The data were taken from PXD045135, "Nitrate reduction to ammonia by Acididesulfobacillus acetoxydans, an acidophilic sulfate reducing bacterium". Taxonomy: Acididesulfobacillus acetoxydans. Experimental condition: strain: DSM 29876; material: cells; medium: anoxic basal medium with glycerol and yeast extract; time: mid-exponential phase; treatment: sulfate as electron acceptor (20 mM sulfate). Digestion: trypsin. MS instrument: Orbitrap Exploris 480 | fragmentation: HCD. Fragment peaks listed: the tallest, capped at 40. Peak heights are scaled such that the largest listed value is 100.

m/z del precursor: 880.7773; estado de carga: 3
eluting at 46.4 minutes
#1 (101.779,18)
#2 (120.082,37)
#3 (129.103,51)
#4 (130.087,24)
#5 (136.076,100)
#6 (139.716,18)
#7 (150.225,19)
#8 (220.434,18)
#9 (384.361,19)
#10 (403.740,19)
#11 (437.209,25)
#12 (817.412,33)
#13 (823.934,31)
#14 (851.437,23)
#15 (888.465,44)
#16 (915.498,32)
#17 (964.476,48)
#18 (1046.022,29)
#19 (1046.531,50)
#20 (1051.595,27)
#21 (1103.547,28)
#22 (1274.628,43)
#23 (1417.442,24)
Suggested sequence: TTYALAEDPLYQDLMTATSHLTGK
Confidence in the match: fairly confident
Chemical formula: C116H182N28O40S
Error: +11.8 ppm
Explained intensity: 47%
Cleavages seen: 5 of 23
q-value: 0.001
Observed mass: 2639.310 Da
Peak labels: {"915.498": "y9", "1046.531": "y10", "888.465": "y16++", "1046.022": "y19++", "437.209": "b4", "129.103": "y1-H2O", "130.087": "y1-NH3", "136.076": "immonium Y"}